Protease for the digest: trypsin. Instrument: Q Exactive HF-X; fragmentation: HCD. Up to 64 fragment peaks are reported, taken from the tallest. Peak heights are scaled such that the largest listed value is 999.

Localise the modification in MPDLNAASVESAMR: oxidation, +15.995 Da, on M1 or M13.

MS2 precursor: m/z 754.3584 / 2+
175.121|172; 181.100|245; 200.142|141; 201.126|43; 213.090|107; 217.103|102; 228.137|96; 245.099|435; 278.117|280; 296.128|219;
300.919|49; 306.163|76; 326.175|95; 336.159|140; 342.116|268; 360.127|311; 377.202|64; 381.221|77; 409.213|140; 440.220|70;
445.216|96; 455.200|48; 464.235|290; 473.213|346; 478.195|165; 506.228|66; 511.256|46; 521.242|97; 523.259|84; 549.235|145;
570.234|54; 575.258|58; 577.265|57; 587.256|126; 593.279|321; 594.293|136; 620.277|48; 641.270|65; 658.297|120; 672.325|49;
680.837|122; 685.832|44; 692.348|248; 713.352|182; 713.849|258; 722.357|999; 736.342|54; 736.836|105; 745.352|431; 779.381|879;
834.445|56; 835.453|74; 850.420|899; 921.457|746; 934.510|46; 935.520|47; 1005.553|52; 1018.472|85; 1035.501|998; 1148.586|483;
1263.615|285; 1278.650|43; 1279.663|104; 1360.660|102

There is a fit between y7 at 779.381, y8 at 850.420 and y10 at 1035.501 and M1, and none between y7 at 779.381, y8 at 850.420 and y10 at 1035.501 and M13. M1 carries the modification: M(ox)PDLNAASVESAMR.

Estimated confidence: firm, 99%
Peak annotations:
- p-CH4SO²⁺, 722.357
- y10, 1035.501
- y8, 850.420
- y7, 779.381
- y9, 921.457
- y11, 1148.586
- b2, 245.099
- p-H2O²⁺, 745.352
- b4, 473.213
- y5, 593.279
- b3, 360.127
- y4, 464.235
- y12, 1263.615
- b3-H2O, 342.116
- y6, 692.348
- b2-CH4SO, 181.100
- b3-CH4SO, 296.128
- y1, 175.121
- int(LN-CO), 200.142
- b4-CH4SO, 409.213
- b6-CH4SO, 594.293
- b5, 587.256
- y13²⁺, 680.837
- b6, 658.297
- int(PD), 213.090
- y13, 1360.660
- a2, 217.103
- a4, 445.216
- int(LN), 228.137
- int(PDL), 326.175
- y10-NH3, 1018.472
- b5-CH4SO, 523.259
- y2, 306.163
- int(PDLN), 440.220
- b6-NH3, 641.270
- y3, 377.202
- b5-NH3, 570.234
- y13-NH3²⁺, 672.325
- b4-H2O, 455.200
- int(PDLNA), 511.256